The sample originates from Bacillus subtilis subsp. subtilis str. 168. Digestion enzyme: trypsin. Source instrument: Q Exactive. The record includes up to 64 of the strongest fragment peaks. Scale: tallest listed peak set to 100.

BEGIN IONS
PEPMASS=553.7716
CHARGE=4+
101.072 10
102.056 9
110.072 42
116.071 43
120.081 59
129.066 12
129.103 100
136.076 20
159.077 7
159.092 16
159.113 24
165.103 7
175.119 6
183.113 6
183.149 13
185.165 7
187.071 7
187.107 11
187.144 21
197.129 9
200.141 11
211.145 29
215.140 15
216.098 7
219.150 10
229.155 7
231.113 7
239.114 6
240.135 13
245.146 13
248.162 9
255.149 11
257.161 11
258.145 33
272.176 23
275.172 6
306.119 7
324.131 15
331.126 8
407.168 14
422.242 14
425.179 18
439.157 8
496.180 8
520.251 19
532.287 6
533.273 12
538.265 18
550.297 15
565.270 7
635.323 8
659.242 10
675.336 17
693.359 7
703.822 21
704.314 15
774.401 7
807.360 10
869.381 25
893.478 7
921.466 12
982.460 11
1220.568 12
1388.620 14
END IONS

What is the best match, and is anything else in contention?
GEHTLPIYGHDADIE(me)QFQK
Assignment confidence: fairly confident

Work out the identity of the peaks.
101.072: immonium Q
102.056: immonium E
110.072: immonium H
120.081: immonium F
129.103: y1-H2O
136.076: immonium Y
159.077: a2
183.149: int(LP-CO)
187.071: b2
187.144: int(TL-CO)
197.129: int(TL-H2O)
211.145: int(LP)
215.140: int(TL)
239.114: int(HT)
257.161: y2-H2O
258.145: y2-NH3
275.172: y2
306.119: b3-H2O
324.131: b3
407.168: b4-H2O
422.242: y3
425.179: b4
439.157: int(HDAD)
520.251: b5-H2O
532.287: y4-H2O
533.273: y4-NH3
538.265: b5
550.297: y4
635.323: b6
693.359: y5
703.822: b13++
921.466: y7
1220.568: b11
1388.620: b13-H2O

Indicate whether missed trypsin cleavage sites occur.
Zero.